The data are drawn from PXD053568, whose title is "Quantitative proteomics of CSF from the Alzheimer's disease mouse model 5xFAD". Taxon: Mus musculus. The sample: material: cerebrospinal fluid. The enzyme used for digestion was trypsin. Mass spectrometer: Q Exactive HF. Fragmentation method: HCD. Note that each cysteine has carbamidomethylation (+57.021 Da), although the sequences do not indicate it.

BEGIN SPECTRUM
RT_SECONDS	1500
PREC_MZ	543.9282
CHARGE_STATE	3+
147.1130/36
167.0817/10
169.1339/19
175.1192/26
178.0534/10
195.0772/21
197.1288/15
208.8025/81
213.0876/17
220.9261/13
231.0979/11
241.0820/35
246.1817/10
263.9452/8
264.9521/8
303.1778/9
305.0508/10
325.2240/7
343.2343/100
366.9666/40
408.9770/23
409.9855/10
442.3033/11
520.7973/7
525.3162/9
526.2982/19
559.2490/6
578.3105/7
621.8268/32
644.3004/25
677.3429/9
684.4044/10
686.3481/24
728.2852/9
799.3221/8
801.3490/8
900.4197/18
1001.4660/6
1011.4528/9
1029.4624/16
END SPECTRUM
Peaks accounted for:
343.2343: y3
147.1130: y1
241.0820: b2-H2O
621.8268: y12++
686.3481: y13++
169.1339: internal-VP-CO
197.1288: internal-VP
231.0979: a2
442.3033: y4
246.1817: y2
684.4044: y7
728.2852: b6-H2O
677.3429: y13-H2O++
799.3221: b7-H2O
578.3105: y11++
520.7973: y10++
325.2240: y3-H2O
Top candidate: EEESDRAEGNAVPVK (99%)
Mods: none
Formula: C66H108N20O28
Cleavages seen: 9 of 14
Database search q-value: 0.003
Protein's organism: Mus musculus
Measured neutral mass: 1628.763 Da